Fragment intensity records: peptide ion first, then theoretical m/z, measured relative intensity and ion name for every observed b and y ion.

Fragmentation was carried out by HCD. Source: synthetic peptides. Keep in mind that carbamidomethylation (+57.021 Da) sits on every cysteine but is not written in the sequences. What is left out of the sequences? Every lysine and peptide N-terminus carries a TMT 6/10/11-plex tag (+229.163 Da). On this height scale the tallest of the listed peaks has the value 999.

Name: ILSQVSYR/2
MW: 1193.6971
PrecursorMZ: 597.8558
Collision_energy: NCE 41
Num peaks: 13
175.119 999 y1
338.182 80 y2
343.254 320 b1
425.214 70 y3
456.338 270 b2
524.283 70 y4
543.370 270 b3
652.341 50 y5
671.429 480 b4
739.373 170 y6
770.497 160 b5
852.457 340 y7
857.529 120 b6

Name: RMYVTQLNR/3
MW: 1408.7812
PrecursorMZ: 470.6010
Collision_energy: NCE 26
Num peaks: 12
175.119 624 y1
193.639 125 b1^2+
316.180 125 y5^2+
340.691 125 b3^2+
390.225 125 b4^2+
402.246 250 y3
440.749 125 b5^2+
504.779 624 b6^2+
530.305 375 y4
561.321 500 b7^2+
618.342 999 b8^2+
631.352 749 y5

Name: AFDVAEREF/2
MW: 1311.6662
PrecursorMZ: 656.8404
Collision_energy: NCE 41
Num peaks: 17
166.086 60 y1
295.129 10 y2
301.207 150 b1
433.206 40 y7^2+
448.276 90 b2
451.230 160 y3
509.780 70 b7^2+
563.303 999 b3
574.301 20 b8^2+
580.273 40 y4
651.310 70 y5
662.371 450 b4
733.408 320 b5
750.378 480 y6
862.451 150 b6
865.405 100 y7
1012.473 100 y8

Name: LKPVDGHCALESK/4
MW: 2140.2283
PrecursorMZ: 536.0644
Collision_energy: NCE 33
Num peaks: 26
343.254 20 b1
350.760 90 b2^2+
353.221 10 y4^2+
376.276 220 y1
402.585 350 b7^3+
448.820 30 b4^2+
455.929 999 b8^3+
463.308 849 y2
468.755 40 y6^2+
479.608 719 b9^3+
506.334 619 b5^2+
517.302 180 b10^3+
534.845 749 b6^2+
537.284 10 y7^2+
560.317 210 b11^3+
565.795 70 y8^2+
592.350 919 y3
603.374 679 b7^2+
683.389 70 b8^2+
705.434 579 y4
718.908 70 b9^2+
721.369 30 y11^2+
775.450 40 b10^2+
776.472 290 y5
936.502 80 y6
1068.682 30 b6

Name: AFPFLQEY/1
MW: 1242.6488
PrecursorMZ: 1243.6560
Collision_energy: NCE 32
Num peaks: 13
182.081 40 y1
301.207 559 b1
311.124 10 y2
439.182 30 y3
448.276 999 b2
545.328 110 b3
552.266 10 y4
692.397 599 b4
796.388 190 y6
805.481 440 b5
933.540 330 b6
943.456 110 y7
1062.582 220 b7